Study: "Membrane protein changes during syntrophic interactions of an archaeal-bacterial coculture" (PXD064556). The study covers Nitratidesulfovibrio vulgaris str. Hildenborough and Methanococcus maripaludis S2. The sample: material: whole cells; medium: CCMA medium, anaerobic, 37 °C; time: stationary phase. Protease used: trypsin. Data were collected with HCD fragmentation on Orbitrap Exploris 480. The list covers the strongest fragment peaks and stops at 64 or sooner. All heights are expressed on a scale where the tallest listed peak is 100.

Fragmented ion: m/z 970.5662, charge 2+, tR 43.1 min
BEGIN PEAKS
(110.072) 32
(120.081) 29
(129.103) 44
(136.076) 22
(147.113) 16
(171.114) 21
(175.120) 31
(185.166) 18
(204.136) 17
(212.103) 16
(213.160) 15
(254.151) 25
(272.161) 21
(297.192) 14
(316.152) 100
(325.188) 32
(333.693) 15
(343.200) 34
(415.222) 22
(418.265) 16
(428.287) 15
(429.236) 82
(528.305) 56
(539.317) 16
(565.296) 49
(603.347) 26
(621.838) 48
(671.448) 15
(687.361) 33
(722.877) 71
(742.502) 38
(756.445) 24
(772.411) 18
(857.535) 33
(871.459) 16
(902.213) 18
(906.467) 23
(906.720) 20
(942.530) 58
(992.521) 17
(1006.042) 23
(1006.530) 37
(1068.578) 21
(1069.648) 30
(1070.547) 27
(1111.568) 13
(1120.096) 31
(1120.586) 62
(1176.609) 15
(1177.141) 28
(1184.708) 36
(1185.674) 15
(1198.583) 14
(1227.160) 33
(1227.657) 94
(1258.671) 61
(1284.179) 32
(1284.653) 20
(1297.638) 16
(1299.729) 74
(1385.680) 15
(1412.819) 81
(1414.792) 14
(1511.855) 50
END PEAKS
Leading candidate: SDIIVLDDVIDAGVLVKR, confident, 99%
PTMs: none; Theoretical neutral mass: 1939.0990 Da; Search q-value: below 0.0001; Source protein: Response regulator (DVU_0247, Q72FG6); Protein positions: 2-19; Precursor neutral mass: 1939.118 Da; Order not shown by the fragments: S1-I3, D8-I10, A12-K17
Ion assignments:
175.120  y1
316.152  b3
429.236  b4
528.305  b5
742.502  y7
756.445  y14++
857.535  y8
1184.708  y11
1299.729  y12
1412.819  y13
Apparently also in the isolation window: LGTAITIVEGLDRLAPTEDPEIGQTLGK (3+), giving y1 147.113, b2 171.114, y2 204.136, b3 272.161, b4 343.200, y4 418.265, y6 603.347, y9 942.530